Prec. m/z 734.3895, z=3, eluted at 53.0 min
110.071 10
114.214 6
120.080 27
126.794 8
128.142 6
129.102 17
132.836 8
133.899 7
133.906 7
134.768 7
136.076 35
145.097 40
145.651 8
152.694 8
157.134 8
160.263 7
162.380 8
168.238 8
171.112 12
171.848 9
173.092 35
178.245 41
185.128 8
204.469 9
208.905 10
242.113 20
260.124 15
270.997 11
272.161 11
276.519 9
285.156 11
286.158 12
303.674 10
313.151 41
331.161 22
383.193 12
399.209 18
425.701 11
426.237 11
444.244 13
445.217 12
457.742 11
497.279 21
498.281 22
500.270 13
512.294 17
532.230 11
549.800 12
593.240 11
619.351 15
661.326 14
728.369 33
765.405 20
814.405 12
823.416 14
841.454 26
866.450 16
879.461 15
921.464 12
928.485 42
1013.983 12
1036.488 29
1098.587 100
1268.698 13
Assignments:
399.21	y3
512.29	y4
728.37	y6
841.45	y7
928.49	y8
1098.59	y10
549.80	y10^2+
1268.70	y12
765.41	y14^2+
879.46	y16^2+
173.09	b2
260.12	b3
331.16	b4
444.24	b5
814.41	y15-17^2+
242.11	b3-18
313.15	b4-18
426.24	b5-18
145.10	a2
157.13	int. AI-28
171.11	int. GI
185.13	int. AI
272.16	int. SAI
285.16	int. NGI
110.07	imm H
120.08	imm F
Ranked matches:
  TASAILDFNGIGLSLSEISHR 0.99
Elemental formula: C96H157N27O32
Mass error: -1.0 ppm
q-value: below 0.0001
Source protein: Phosphoserine aminotransferase (serC, A0A2D3L5L3)
Neutral mass: 2200.147 Da

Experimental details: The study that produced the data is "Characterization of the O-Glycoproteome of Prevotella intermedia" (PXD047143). This sample is of Prevotella intermedia ATCC 25611 = DSM 20706 origin. Conditions of this sample: strain: ATCC 25611. Digest: trypsin. MS used: Orbitrap Fusion Lumos.